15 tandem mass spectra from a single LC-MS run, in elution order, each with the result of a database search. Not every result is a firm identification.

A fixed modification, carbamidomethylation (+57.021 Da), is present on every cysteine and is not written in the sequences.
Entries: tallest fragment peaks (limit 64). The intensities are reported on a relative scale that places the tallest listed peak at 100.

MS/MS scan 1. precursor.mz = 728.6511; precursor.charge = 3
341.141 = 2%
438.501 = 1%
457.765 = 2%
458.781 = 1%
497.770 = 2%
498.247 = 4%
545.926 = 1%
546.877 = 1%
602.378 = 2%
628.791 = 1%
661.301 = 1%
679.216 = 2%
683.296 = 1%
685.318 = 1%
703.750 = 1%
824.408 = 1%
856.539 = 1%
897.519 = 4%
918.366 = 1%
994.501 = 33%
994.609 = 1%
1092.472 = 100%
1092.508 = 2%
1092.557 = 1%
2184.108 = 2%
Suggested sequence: no peptide assigned

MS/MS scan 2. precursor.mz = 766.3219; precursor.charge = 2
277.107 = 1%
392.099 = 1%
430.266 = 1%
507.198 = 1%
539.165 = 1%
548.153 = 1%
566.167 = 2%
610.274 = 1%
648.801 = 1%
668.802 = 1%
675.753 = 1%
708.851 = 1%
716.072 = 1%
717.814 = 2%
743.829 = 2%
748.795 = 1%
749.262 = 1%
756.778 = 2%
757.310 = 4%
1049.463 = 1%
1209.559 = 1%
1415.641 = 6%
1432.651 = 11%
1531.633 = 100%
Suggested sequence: HSS[+79.9663]SSSQSSEISTK
Chance of being right: 55%
Alternative assignments: HS[+79.9663]SSSSQSSEISTK (15%); HSSSS[+79.9663]SQSSEISTK (10%); HSSS[+79.9663]SSQSSEISTK (5%)
Localization is not certain.
Peak labels under the best match: 392.099 = b3 | 566.167 = b5 | 430.266 = y4-18 | 1209.559 = y12-98 | 648.801 = y13-98^2 | 548.153 = b5-18 | 757.310 = prec-18^2 | 1531.633 = prec

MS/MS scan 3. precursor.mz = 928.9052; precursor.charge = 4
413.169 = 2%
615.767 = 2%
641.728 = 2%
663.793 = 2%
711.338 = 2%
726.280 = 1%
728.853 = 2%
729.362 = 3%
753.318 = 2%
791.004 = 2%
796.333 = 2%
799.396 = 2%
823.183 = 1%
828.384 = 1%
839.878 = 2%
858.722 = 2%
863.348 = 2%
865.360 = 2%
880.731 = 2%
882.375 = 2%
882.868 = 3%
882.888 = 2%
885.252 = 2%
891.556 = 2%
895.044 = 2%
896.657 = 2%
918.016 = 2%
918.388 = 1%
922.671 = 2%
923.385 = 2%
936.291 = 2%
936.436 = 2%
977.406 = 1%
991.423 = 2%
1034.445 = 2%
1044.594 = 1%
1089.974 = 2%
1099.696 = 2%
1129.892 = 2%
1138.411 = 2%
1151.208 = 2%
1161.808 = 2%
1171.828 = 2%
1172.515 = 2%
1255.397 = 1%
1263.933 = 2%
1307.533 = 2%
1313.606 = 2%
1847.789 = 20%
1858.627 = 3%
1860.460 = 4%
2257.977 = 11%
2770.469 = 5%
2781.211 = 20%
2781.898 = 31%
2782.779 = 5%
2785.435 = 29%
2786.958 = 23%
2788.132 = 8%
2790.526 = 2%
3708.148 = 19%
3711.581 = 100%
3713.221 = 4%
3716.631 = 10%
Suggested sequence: no confident match

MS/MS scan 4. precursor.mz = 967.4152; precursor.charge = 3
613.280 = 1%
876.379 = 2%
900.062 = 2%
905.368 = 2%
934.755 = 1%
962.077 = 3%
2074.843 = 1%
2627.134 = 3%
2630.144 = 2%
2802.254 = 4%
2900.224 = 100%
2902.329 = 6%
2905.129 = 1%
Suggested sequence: DSAPELNVSSS[+79.9663]ETEEDKEEAKPDGEK
Chance of being right: 20%
Alternative assignments: DSAPELNVSS[+79.9663]SETEEDKEEAKPDGEK (15%); DSAPELNVS[+79.9663]SSETEEDKEEAKPDGEK (15%); DSAPELNVSSSET[+79.9663]EEDKEEAKPDGEK (10%)
Localization is not certain.
Peak labels under the best match: 2074.843 = y18 | 2627.134 = y23 | 876.379 = y23^3 | 900.062 = y24^3 | 613.280 = b6 | 934.755 = prec-98^3 | 2900.224 = prec

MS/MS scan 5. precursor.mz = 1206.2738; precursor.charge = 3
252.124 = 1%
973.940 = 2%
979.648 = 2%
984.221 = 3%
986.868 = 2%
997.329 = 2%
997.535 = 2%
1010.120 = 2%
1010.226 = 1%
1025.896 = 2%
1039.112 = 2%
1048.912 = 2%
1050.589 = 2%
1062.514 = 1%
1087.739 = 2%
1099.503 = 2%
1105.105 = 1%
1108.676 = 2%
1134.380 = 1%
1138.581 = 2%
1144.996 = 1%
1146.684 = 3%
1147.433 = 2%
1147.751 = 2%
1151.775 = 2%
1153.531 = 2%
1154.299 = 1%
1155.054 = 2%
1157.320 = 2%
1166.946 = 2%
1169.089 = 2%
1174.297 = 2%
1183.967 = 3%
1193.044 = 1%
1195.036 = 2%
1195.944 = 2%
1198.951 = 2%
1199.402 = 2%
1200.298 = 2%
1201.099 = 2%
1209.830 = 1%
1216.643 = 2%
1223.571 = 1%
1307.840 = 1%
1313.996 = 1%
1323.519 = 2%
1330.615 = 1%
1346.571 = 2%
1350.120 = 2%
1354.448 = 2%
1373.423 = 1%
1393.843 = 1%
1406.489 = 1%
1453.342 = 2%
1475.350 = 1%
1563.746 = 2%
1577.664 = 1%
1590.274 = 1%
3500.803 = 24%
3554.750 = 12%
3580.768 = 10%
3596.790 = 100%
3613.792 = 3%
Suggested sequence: unknown

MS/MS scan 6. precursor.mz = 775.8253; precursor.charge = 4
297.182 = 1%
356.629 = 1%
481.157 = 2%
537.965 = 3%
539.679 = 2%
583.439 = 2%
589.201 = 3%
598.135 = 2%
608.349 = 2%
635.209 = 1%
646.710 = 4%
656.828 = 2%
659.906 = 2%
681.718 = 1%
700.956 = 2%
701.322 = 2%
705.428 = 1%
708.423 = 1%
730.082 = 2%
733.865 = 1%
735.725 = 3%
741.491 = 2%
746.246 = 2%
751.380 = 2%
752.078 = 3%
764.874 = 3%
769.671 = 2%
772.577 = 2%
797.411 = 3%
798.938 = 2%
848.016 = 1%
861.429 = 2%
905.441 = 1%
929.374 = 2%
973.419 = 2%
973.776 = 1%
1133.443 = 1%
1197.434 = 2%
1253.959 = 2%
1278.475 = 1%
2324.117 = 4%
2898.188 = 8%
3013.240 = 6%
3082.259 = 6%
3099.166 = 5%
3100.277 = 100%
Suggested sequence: S[+79.9663]PQNDDHSDTDSEENRDNQQFLTTVK
Chance of being right: 50%
Alternative assignments: SPQNDDHS[+79.9663]DTDSEENRDNQQFLTTVK (10%)
Localization is not certain.
Peak labels under the best match: 708.423 = y6 | 861.429 = y14^2 | 481.157 = b8^2 | 589.201 = b10^2 | 646.710 = b11^2 | 681.718 = b12-17^2 | 3100.277 = prec

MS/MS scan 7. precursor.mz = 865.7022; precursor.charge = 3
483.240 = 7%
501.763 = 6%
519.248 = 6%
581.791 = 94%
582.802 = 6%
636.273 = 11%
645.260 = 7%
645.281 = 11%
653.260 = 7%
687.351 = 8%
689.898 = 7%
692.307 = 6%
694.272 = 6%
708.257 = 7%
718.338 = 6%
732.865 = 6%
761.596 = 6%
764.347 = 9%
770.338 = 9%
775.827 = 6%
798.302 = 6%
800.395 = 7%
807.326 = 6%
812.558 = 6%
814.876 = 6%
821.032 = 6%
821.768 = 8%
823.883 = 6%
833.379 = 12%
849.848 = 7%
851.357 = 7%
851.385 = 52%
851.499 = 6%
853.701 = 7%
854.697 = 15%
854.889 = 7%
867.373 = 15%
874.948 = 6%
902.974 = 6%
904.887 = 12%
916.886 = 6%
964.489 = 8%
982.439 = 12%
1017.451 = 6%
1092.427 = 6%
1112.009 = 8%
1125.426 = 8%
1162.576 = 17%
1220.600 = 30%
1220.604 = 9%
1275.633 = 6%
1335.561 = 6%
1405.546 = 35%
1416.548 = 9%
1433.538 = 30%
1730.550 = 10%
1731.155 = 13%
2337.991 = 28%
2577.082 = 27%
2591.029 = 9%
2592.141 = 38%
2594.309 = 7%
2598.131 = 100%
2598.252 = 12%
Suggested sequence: EQGTESRSS[+79.9663]T[+79.9663]PLPTISSSAENTR
Chance of being right: 20%
Alternative assignments: EQGTESRS[+79.9663]ST[+79.9663]PLPTISSSAENTR (15%); EQGTES[+79.9663]RSST[+79.9663]PLPTISSSAENTR (10%); EQGT[+79.9663]ESRSST[+79.9663]PLPTISSSAENTR (10%)
Localization is not certain.
Peak labels under the best match: 519.248 = y4 | 764.347 = y7 | 851.385 = y8 | 1162.576 = y11 | 581.791 = y11^2 | 1275.633 = y12 | 982.439 = y17^2 | 2337.991 = y21 | 1433.538 = b12 | 833.379 = y8-18 | 1017.451 = y18-17^2 | 770.338 = b7-18 | 1125.426 = b10-98 | 1335.561 = b12-98 | 708.257 = b12-18^2 | 807.326 = b14-18^2 | 823.883 = b15-98^2 | 1405.546 = a12

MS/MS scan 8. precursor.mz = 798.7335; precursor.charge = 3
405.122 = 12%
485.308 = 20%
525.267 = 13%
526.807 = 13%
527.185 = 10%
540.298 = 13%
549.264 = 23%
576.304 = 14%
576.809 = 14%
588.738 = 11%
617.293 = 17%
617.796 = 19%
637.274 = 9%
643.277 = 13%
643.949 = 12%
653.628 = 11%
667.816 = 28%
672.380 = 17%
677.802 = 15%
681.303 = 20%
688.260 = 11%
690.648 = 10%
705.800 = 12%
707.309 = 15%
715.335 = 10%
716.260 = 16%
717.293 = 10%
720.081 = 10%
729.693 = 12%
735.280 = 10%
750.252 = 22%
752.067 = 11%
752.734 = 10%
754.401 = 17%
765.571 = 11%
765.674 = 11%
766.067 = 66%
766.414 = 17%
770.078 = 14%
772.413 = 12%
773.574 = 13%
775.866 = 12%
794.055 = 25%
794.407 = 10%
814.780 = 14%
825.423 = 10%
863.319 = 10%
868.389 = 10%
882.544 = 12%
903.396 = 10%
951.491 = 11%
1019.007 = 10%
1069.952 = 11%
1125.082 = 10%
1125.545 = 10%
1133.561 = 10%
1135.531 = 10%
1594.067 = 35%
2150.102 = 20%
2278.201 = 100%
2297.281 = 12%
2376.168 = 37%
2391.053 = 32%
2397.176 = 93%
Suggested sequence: KTEAELSQDLETS[+79.9663]PTAKPQIK
Chance of being right: 80%
Alternative assignments: KTEAELSQDLET[+79.9663]SPTAKPQIK (10%)
Localization is not certain.
Protein's organism: Homo sapiens
Peak labels under the best match: 485.308 = y4 | 882.544 = y8 | 525.267 = y9^2 | 1133.561 = y20^2 | 526.807 = y10-98^2 | 1019.007 = b19-98^2 | 2150.102 = b20-98 | 766.067 = prec-98^3

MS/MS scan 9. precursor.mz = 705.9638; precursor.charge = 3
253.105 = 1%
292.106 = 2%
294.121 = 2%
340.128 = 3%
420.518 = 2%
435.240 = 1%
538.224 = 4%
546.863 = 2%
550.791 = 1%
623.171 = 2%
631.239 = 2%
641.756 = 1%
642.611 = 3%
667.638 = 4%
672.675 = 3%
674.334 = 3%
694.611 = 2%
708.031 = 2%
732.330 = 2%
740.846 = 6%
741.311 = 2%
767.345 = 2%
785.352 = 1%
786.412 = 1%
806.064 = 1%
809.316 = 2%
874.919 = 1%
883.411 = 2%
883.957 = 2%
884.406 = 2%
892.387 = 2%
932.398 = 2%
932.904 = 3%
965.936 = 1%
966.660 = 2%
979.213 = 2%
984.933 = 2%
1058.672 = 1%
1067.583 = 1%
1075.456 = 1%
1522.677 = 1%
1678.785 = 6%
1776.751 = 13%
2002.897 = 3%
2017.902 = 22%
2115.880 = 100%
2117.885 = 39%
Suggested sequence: DHSPTPS[+79.9663]VFNSDEERYR
Chance of being right: 45%
Alternative assignments: DHSPTPSVFNS[+79.9663]DEERYR (45%)
Localization is not certain.
Protein's organism: Homo sapiens
Peak labels under the best match: 741.311 = y11^2 | 1776.751 = y14 | 932.398 = y15^2 | 340.128 = b3 | 538.224 = b5 | 740.846 = y12-98^2 | 1678.785 = y14-98 | 883.411 = y15-98^2 | 2115.880 = prec | 932.904 = y15^2 M+1

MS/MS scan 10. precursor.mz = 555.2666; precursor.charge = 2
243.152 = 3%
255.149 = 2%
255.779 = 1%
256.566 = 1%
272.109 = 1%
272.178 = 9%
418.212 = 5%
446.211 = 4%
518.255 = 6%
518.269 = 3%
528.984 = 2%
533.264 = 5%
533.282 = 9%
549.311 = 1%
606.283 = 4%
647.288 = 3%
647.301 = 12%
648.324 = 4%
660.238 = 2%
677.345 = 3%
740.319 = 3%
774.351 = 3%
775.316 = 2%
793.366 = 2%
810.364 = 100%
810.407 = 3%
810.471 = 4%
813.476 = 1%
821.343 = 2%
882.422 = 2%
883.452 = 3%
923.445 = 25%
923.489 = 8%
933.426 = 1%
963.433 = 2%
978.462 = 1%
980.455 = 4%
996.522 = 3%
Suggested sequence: WIYEDVER
Chance of being right: 85%
Modifications: none
Precursor mass error: -0.2 ppm
Protein's organism: Homo sapiens
Order taken from the database: D5-R8
Peak labels: 518.255 = y4 | 647.301 = y5 | 810.364 = y6 | 923.445 = y7 | 272.178 = a2

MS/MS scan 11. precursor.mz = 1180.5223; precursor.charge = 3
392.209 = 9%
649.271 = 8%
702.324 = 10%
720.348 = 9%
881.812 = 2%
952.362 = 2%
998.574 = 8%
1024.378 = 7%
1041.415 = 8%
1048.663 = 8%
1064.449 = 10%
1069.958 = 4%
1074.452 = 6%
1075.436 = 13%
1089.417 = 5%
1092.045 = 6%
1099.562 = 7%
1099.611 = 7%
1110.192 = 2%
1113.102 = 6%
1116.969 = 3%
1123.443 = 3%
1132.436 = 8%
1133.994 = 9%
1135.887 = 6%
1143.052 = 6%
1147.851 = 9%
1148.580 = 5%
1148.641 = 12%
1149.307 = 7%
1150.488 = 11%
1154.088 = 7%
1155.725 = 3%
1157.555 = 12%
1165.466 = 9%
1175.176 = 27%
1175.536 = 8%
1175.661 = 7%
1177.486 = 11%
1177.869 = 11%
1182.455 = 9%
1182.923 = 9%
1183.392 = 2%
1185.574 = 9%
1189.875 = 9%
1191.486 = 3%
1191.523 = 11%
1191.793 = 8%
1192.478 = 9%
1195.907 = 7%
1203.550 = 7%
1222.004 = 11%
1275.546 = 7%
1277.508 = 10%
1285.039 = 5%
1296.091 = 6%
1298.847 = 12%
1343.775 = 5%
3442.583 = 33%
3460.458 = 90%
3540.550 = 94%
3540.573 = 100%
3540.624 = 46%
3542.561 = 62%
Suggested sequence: APVSSTESVIQSNT[+79.9663]PT[+79.9663]PPPSQPLNETAEEESR
Chance of being right: 20%
Alternative assignments: APVSSTESVIQSNT[+79.9663]PTPPPS[+79.9663]QPLNETAEEESR (15%); APVSSTESVIQSNTPT[+79.9663]PPPS[+79.9663]QPLNETAEEESR (10%)
Localization is not certain.
Peak labels under the best match: 649.271 = y5 | 1064.449 = y9 | 1177.486 = y20^2 | 1285.039 = y22^2 | 1099.562 = b11 | 1147.851 = prec-98^3

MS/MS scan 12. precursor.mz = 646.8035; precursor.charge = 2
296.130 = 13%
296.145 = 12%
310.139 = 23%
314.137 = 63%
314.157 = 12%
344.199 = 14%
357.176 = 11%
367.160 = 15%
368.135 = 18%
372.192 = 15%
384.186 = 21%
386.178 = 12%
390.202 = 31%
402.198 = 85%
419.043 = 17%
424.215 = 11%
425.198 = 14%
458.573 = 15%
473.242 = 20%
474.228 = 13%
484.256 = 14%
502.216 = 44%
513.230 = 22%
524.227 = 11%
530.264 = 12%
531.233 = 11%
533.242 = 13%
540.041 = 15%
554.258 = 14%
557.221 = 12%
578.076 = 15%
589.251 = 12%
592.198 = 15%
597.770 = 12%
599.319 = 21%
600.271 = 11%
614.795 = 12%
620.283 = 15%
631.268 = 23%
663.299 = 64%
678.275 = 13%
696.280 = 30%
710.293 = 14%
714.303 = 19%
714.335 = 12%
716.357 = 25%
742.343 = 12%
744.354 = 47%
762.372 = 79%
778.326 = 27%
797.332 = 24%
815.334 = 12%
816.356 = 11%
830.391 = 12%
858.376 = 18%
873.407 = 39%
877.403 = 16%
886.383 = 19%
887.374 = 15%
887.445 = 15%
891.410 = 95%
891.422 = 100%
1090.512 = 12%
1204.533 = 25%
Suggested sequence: ENISSKGDEGEK
Chance of being right: 30%
Peak labels: 762.372 = y7 | 425.198 = y8^2 | 357.176 = b3 | 531.233 = b5 | 716.357 = b7 | 744.354 = y7-18 | 513.230 = b5-18

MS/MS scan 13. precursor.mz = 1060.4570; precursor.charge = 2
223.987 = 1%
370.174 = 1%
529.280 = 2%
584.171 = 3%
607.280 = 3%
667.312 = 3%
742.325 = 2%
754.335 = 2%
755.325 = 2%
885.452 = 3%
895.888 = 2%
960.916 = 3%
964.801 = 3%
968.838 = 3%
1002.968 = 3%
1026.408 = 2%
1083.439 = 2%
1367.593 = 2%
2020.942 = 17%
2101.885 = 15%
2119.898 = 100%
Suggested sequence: EAEHLSSPWGESS[+79.9663]PEELR
Chance of being right: 70%
Alternative assignments: EAEHLSSPWGES[+79.9663]SPEELR (20%)
Localization is not certain.
Protein's organism: Homo sapiens
Peak labels under the best match: 1026.408 = y8 | 1083.439 = y9 | 895.888 = y15^2 | 667.312 = b6 | 754.335 = b7 | 2119.898 = prec

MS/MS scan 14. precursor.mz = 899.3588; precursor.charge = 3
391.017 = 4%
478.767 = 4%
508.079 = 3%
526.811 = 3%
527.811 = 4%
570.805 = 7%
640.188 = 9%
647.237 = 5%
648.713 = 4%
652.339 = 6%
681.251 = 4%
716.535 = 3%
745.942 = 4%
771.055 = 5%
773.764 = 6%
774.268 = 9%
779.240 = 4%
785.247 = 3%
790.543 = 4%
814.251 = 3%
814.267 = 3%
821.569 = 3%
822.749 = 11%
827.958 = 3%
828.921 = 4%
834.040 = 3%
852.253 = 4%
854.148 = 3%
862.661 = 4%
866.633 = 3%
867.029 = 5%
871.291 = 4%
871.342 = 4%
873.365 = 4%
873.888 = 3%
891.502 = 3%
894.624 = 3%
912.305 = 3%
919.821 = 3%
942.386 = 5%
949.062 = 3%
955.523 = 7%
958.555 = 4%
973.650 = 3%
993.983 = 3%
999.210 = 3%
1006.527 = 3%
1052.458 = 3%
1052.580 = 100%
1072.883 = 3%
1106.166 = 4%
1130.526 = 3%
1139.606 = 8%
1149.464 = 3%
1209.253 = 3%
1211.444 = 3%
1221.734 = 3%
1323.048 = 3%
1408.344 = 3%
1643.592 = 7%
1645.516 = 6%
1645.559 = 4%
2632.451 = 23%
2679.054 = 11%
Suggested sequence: NRS[+79.9663]PSDS[+79.9663]DMEDYSPPPSLSEVAR
Chance of being right: 40%
Alternative assignments: NRS[+79.9663]PS[+79.9663]DSDMEDYSPPPSLSEVAR (35%); NRSPS[+79.9663]DS[+79.9663]DMEDYSPPPSLSEVAR (10%)
Localization is not certain.
Protein's organism: Homo sapiens
Peak labels under the best match: 955.523 = y9 | 1052.580 = y10 | 1139.606 = y11 | 640.188 = b10^2 | 779.240 = b12^2 | 822.749 = b13^2 | 871.291 = b14^2 | 919.821 = b15^2 | 648.713 = b11-98^2 | 773.764 = b13-98^2 | 814.251 = b13-17^2 | 1643.592 = b14-98 | 774.268 = b13-98^2 M+1

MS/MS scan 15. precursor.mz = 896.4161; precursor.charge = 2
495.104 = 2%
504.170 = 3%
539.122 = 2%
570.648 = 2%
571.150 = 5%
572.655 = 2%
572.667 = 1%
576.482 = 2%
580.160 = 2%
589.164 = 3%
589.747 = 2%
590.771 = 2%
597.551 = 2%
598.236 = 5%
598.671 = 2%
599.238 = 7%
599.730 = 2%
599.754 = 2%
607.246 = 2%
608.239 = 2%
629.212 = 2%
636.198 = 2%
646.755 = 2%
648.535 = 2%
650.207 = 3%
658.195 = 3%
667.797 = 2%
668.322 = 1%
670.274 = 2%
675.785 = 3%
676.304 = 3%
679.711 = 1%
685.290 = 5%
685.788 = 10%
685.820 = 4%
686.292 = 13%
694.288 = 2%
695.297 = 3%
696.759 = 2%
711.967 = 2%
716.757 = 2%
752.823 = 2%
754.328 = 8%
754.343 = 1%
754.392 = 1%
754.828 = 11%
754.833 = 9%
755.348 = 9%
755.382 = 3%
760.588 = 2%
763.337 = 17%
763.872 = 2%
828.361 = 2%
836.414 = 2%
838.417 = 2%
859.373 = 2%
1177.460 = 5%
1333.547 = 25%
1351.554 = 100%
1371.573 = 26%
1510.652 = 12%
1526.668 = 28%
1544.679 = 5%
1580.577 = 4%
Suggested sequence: not identified

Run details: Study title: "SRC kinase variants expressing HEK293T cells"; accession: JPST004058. Species of origin: Homo sapiens. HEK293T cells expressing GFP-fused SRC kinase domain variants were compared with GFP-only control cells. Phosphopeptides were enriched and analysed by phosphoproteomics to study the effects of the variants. The sample: strain: HEK293T; material: cell lysate; extract: TiO2 phosphopeptide enrichment; genotype: GFP only (control). Peptides were generated by digestion with trypsin.